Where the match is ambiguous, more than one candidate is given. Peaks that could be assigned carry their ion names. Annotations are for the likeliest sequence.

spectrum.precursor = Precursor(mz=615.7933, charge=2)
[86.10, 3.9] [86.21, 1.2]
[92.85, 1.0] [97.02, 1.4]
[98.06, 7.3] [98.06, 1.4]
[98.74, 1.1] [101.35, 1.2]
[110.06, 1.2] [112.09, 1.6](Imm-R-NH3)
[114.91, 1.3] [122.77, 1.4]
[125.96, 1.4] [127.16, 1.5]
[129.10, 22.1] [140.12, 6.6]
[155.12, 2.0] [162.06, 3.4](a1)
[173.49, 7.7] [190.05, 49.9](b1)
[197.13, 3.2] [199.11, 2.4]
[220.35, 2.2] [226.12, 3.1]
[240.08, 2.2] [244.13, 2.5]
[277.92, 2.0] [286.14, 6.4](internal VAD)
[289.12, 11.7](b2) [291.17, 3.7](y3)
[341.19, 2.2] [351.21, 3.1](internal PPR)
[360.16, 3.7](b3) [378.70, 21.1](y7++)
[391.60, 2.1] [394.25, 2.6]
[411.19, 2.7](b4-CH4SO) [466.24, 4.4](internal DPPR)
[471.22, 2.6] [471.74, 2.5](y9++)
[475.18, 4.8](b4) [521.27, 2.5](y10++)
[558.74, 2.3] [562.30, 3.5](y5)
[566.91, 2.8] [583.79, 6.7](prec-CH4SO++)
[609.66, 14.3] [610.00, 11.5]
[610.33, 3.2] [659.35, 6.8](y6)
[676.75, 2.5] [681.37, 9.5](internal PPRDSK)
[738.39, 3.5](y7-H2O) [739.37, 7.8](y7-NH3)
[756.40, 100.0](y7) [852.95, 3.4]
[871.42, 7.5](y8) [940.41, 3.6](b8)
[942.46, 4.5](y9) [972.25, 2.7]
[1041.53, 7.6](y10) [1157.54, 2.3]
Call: (+42.01)-M(+15.99)VADPPRDSKG [0.99]
Mass error: +0.8 ppm
Matched intensity: 68%
Bond coverage: 7 of 10
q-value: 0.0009
Protein's organism: Homo sapiens

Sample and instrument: Sample species: Homo sapiens. The peptides were measured without protease digestion. Setup: Orbitrap Fusion, HCD.